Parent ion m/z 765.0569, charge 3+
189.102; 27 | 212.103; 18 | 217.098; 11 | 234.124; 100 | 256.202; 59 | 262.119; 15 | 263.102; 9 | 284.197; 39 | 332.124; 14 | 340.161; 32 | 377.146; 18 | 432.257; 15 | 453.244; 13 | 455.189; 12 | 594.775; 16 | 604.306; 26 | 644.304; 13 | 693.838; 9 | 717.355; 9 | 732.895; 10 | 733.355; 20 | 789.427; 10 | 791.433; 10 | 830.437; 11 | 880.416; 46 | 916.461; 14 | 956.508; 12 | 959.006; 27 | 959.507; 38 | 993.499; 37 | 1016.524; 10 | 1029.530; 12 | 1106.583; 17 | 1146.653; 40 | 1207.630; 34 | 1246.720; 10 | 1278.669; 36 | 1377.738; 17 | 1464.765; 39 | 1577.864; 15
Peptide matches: {"[Carbamidomethyl]-GFDPNQLSVATLLFEGDREK": "65%"}
Peaks accounted for:
189.102; 27 none | 212.103; 18 internal PN | 217.098; 11 none | 234.124; 100 a2 | 256.202; 59 none | 262.119; 15 b2 | 263.102; 9 internal FD | 284.197; 39 none | 332.124; 14 none | 340.161; 32 internal PNQ | 377.146; 18 b3 | 432.257; 15 y3 | 453.244; 13 internal PNQL | 455.189; 12 internal DPNQ | 594.775; 16 none | 604.306; 26 y5 | 644.304; 13 none | 693.838; 9 none | 717.355; 9 none | 732.895; 10 y13^2+ | 733.355; 20 y6 | 789.427; 10 y14^2+ | 791.433; 10 none | 830.437; 11 none | 880.416; 46 y7 | 916.461; 14 none | 956.508; 12 none | 959.006; 27 y17^2+ | 959.507; 38 y17^2+ M+1 | 993.499; 37 y8 | 1016.524; 10 y18^2+ | 1029.530; 12 none | 1106.583; 17 y9 | 1146.653; 40 none | 1207.630; 34 y10 | 1246.720; 10 none | 1278.669; 36 y11 | 1377.738; 17 y12 | 1464.765; 39 y13 | 1577.864; 15 y14

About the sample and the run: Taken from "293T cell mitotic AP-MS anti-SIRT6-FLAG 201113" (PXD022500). The sample originates from Homo sapiens. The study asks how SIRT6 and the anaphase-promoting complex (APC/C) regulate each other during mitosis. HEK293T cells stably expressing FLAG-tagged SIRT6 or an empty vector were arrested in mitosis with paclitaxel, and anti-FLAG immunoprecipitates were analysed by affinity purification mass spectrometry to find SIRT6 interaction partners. Recorded for this sample: strain: HEK293T; material: cells; treatment: paclitaxel (mitotic arrest); time: mitosis; medium: DMEM with 10% fetal bovine serum; extract: anti-FLAG immunoprecipitation, in-gel digest. The peptides come from proteins digested with trypsin. Run on Q Exactive HF, fragmented with HCD.